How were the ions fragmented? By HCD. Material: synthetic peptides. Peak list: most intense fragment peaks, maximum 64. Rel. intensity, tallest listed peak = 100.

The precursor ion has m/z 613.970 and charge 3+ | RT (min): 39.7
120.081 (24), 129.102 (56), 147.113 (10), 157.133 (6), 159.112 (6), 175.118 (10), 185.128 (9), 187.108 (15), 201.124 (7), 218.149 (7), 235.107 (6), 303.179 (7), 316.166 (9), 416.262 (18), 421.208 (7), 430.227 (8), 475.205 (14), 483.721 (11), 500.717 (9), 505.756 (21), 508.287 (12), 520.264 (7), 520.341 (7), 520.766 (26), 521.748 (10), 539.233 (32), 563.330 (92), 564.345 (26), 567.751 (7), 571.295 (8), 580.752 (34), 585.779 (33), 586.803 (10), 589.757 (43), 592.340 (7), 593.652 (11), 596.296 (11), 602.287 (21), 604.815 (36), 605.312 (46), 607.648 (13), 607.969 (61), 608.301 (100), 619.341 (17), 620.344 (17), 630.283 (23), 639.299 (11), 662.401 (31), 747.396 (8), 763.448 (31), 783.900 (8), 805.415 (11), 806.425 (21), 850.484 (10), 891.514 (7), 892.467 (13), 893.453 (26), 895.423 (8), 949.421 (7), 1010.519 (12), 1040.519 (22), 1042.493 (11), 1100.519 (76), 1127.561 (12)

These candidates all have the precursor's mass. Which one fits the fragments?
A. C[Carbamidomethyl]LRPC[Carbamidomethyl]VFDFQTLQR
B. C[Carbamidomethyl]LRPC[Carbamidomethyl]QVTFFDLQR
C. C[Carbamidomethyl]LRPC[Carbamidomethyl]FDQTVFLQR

C
Matches (b and y ions) = 5 for A, 5 for B and 14 for C.

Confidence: 99%
Marked peaks: 120.081 (F immonium), 175.118 (y1), 201.124 (int TV), 303.179 (y2), 416.262 (y3), 430.227 (b3), 475.205 (b7^2), 539.233 (b8^2), 563.330 (y4), 580.752 (b9-18^2), 589.757 (b9^2), 607.969 (p-18^3), 608.301 (p-17^3), 630.283 (b10-18^2), 639.299 (b10^2), 662.401 (y5), 763.448 (y6), 783.900 (y12^2), 891.514 (y7), 949.421 (b7)